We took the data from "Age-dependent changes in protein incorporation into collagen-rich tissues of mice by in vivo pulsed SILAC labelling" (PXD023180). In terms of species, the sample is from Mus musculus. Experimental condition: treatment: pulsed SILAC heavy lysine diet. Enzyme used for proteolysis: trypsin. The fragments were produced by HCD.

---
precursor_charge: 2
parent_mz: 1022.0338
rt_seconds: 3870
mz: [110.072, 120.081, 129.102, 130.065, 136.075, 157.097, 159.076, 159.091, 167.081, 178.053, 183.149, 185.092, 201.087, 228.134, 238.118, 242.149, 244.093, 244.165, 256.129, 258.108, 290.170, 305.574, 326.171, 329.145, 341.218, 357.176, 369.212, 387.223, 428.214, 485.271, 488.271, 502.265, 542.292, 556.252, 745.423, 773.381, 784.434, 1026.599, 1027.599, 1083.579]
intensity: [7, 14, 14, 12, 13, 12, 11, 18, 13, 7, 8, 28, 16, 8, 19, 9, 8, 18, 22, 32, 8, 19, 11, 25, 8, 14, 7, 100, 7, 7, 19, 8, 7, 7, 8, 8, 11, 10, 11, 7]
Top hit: EAVKNLEWIAGGTWTPSAL (90%)
PTMs: none
Calculated mass: 2042.0473 Da
Precursor mass error: +2.8 ppm
Explained intensity: 43%
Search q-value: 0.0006
Protein's organism: Mus musculus
Neutral mass: 2042.053 Da
Peptide ends: one end was not made by the enzyme
Matched peaks:
387.223: y(4)
256.129: int. PSA
238.118: int. PSA-H2O
488.271: y(5)
159.091: imm(W)
201.087: b(2)
357.176: int. NLE
242.149: int. IAG
290.170: y(3)
1083.579: b(9)
369.212: y(4)-H2O
485.271: int. KNLE
542.292: b(5)